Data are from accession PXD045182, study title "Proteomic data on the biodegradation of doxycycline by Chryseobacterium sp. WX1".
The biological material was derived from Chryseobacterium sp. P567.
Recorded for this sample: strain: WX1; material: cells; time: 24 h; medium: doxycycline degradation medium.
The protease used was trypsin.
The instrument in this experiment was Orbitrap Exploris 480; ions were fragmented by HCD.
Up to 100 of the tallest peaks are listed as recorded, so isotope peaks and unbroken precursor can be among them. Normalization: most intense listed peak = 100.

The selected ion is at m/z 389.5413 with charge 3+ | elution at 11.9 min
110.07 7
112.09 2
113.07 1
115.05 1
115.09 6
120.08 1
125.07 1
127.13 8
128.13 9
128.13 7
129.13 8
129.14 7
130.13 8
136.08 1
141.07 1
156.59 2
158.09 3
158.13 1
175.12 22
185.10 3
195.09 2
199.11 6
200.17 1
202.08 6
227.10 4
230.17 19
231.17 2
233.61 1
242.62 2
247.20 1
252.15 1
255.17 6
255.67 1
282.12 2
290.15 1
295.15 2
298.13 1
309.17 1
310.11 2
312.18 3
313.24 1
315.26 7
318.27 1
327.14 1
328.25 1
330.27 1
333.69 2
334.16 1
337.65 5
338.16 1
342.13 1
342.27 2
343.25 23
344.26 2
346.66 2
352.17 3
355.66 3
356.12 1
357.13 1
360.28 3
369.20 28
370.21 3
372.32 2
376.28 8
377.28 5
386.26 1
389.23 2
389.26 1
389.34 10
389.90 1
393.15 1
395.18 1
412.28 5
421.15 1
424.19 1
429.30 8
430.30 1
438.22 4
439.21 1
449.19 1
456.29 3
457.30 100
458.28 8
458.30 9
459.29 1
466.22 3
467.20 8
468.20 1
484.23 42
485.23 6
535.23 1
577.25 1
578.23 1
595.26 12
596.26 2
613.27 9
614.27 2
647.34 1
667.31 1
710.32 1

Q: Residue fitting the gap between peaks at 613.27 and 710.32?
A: Spacing 97.05 -> proline (P), residue mass 97.05.

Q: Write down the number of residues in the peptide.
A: 8 residues in total.

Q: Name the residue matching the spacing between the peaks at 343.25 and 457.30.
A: gap=114.05; residue=asparagine (N); residue mass=114.04

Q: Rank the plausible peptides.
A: [+229.1629]-LNPEN[+0.9840]GHR
Certainty: 99%

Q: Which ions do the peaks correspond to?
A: 110.07 -> Imm-H | 112.09 -> Imm-R-NH3 | 127.13 -> tag reporter | 128.13 -> tag reporter | 128.13 -> tag reporter | 129.13 -> tag reporter | 129.14 -> tag reporter | 130.13 -> tag reporter | 156.59 -> y2++ | 158.09 -> y1-NH3 | 175.12 -> y1 | 185.10 -> y3++ | 195.09 -> internal GH | 199.11 -> internal PE-CO | 227.10 -> internal PE | 230.17 -> intact tag | 231.17 -> intact tag iso1 | 242.62 -> y4++ | 295.15 -> y2-NH3 | 298.13 -> y5-H2O++ | 310.11 -> internal N[+0.9840]GH | 312.18 -> y2 | 315.26 -> a1 | 342.13 -> internal PEN[+0.9840] | 343.25 -> b1 | 344.26 -> b1 iso1 | 346.66 -> y6-H2O++ | 352.17 -> y3-NH3 | 355.66 -> y6++ | 369.20 -> y3 | 429.30 -> a2 | 430.30 -> a2 iso1 | 457.30 -> b2 | 458.30 -> b2 iso1 | 466.22 -> y4-H2O | 467.20 -> y4-NH3 | 468.20 -> y4-NH3 iso1 | 484.23 -> y4 | 485.23 -> y4 iso1 | 595.26 -> y5-H2O | 596.26 -> y5-H2O iso1 | 613.27 -> y5 | 614.27 -> y5 iso1 | 710.32 -> y6

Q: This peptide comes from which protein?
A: DNA translocase FtsK (EU348_22085, A0A411DTH7, Chryseobacterium indologenes), residues 625 to 632; it is shared, with other genes numbering 5.

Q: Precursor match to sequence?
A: m/z calculated: 389.5420. Resulting error: -1.9 ppm.

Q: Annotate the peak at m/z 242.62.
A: mz=242.62; ion=y4++; description=the last 4 residues (NGHR), charge 2+